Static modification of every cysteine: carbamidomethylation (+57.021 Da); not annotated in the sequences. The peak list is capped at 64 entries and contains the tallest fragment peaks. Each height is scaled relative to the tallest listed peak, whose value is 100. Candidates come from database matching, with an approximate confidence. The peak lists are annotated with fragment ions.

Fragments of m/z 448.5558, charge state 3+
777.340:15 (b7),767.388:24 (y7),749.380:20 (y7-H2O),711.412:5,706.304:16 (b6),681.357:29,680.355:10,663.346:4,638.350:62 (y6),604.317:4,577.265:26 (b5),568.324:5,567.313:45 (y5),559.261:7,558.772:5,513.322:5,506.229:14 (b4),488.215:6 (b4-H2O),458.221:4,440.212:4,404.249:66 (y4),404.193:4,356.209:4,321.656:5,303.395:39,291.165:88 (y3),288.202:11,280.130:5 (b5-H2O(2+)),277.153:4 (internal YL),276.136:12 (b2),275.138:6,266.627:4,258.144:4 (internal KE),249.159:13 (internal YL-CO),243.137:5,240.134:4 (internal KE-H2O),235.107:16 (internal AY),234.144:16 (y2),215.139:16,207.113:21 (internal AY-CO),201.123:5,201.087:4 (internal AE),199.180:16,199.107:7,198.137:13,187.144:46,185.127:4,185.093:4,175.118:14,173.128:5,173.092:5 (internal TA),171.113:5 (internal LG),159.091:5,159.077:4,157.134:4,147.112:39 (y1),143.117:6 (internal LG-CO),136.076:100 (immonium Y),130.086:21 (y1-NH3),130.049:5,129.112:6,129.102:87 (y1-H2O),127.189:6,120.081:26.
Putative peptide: M[Oxidation]KETAEAYLGSK (near certain, 99%)
Modified residues: oxidation on M1; Calculated mass: 1342.6439 Da; Precursor error: +1.3 ppm; Share of listed intensity explained: 68%

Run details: Digestion of the proteins employed trypsin. MS/MS fragmentation: HCD.